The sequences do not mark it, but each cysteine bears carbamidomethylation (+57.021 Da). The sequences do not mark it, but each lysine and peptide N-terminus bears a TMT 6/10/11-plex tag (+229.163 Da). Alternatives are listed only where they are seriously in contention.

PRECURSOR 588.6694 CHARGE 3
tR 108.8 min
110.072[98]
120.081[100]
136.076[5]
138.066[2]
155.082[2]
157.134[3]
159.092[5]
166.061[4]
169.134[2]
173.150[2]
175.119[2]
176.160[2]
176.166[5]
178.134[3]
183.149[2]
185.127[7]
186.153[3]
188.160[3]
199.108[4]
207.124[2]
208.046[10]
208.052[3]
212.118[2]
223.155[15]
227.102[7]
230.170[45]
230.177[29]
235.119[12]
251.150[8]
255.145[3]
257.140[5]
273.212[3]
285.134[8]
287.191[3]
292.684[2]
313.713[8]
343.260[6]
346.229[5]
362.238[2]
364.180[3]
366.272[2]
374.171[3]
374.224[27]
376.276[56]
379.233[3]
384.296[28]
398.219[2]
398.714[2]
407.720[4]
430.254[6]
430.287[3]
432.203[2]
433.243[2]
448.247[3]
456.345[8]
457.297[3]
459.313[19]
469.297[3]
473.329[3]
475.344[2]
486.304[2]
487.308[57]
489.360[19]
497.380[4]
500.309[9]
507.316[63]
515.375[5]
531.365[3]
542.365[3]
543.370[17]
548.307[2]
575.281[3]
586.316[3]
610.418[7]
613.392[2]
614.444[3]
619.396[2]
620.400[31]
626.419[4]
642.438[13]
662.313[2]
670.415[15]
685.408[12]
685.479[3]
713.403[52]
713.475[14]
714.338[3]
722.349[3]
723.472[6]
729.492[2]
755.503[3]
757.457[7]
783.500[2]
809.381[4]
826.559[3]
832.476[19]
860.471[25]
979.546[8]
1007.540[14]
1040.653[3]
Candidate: GSIPEFFHIMK, probability 99%
Molecular formula: C78[13C]8H132N16[15N]2O19S | Precursor mass error: +1.0 ppm | Cleavages seen: 9 of 10 | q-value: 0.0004 | From protein: L-aminoadipate-semialdehyde dehydrogenase-phosphopantetheinyl transferase (AASDHPPT, Q9NRN7) | Protein positions: 139-149 | Species: Homo sapiens | Order not fixed by the main ion series: P4-E5
Ions assigned: imm. H = 110.072 | imm. F = 120.081 | int. PE-28 = 199.108 | int. HI-28 = 223.155 | int. PE = 227.102 | cleaved tag = 230.170 | int. HI = 251.150 | int. FH-28 = 257.140 | int. FH = 285.134 | b1 = 287.191 | a2 = 346.229 | int. PEF = 374.171 | b2 = 374.224 | y1 = 376.276 | y4(2+) = 379.233 | int. FHI = 398.219 | int. FFH = 432.203 | a3 = 459.313 | b3-18 = 469.297 | b3 = 487.308 | y2 = 507.316 | y3 = 620.400 | a5 = 685.408 | b5 = 713.403 | y4 = 757.457 | a6 = 832.476 | b6 = 860.471 | a7 = 979.546 | b7 = 1007.540

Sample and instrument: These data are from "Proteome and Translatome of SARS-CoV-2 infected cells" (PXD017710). Biological source: Homo sapiens. Recorded for this sample: run type: fraction series; material: cells; fraction: 7. Proteins were cut into peptides with trypsin. Instrument and fragmentation method: Q Exactive HF, HCD.